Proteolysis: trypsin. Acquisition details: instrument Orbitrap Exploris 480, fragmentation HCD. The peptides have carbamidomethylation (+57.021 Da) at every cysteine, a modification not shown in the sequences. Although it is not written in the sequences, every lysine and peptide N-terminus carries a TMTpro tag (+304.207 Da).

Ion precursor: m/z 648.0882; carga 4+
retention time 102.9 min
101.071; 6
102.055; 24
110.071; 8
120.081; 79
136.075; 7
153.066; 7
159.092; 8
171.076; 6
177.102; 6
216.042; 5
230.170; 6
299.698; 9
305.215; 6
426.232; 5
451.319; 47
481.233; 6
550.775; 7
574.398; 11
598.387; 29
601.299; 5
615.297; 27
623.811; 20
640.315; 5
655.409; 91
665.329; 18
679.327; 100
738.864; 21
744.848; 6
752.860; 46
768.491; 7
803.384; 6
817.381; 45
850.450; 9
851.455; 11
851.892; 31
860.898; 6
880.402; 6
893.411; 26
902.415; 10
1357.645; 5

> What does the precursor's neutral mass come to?
It comes to 2588.324 Da, via (m/z − 1.00728) × 4.

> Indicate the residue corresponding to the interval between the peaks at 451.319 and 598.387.
Peak-to-peak difference 147.068; matches phenylalanine (F), residue mass 147.068.

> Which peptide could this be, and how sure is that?
IRPGEY[+79.9663]EQFESTIGFK 99%

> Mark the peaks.
immonium Q 101.071
immonium E 102.055
immonium F 120.081
immonium Y 136.075
immonium Y(ph) 216.042
y2²⁺ 299.698
intact tag 305.215
y1 451.319
b6²⁺ 550.775
b2 574.398
y2 598.387
b7²⁺ 615.297
y3 655.409
b8²⁺ 679.327
b9²⁺ 752.860
y4 768.491
b10²⁺ 817.381
b11-H2O²⁺ 851.892
b11²⁺ 860.898
b12-H2O²⁺ 902.415
b8 1357.645